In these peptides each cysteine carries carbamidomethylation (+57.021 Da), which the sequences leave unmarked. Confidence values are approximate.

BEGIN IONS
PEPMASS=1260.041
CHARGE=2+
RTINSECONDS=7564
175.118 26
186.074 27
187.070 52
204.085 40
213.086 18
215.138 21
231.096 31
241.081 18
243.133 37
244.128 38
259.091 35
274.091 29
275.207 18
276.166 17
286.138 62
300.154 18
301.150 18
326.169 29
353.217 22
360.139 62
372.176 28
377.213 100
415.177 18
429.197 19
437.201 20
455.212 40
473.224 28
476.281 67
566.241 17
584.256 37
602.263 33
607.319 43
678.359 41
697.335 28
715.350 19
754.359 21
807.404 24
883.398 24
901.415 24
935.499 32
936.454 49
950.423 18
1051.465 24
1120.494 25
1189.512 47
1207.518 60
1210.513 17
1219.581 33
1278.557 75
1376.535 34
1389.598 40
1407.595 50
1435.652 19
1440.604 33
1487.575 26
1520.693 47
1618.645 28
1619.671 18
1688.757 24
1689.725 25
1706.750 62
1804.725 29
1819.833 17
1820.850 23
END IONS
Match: ELTEELGELEASS[+79.9663]DEEAMVTTR, strong; ELTEELGELEAS[+79.9663]SDEEAMVTTR, very weak
These differ only in where the modification sits.
Modifications: phosphorylation on S13; Molecular formula: C99H164N25O47PS; Explained intensity: 71%; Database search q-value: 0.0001; Organism: Macaca mulatta; Observed mass: 2518.067 Da
What each peak is, assuming the first:
  175.118 y(1)
  187.070 internal GE
  213.086 internal TE-H2O
  215.138 a(2)
  231.096 internal TE
  241.081 internal EE-H2O
  243.133 b(2)
  259.091 internal EE
  276.166 y(2)
  300.154 internal ELG
  326.169 b(3)-H2O
  360.139 internal TEE
  372.176 internal EEL
  377.213 y(3)
  429.197 internal EELG
  455.212 b(4)-H2O
  473.224 b(4)
  476.281 y(4)
  584.256 b(5)-H2O
  602.263 b(5)
  607.319 y(5)
  678.359 y(6)
  697.335 b(6)-H2O
  715.350 b(6)
  754.359 b(7)-H2O
  807.404 y(7)
  883.398 b(8)-H2O
  901.415 b(8)
  936.454 y(8)
  1051.465 y(9)
  1120.494 y(10)-H3PO4
  1207.518 y(11)-H3PO4
  1278.557 y(12)-H3PO4
  1376.535 y(12)
  1407.595 y(13)-H3PO4
  1487.575 y(13)-H2O
  1520.693 y(14)-H3PO4
  1618.645 y(14)
  1706.750 y(16)-H3PO4
  1804.725 y(16)
  1819.833 y(17)-H3PO4
  1820.850 y(17)-H3PO4 13C

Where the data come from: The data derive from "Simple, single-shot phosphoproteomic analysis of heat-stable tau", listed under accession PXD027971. Species in the dataset: Macaca mulatta and Rattus norvegicus. Sample conditions: material: dorsolateral prefrontal cortex; time: 7 years of age; age group: young; extract: heat-stable fraction, TiO2 phosphopeptide enrichment. The proteins had been digested by trypsin. The instrument was Q Exactive.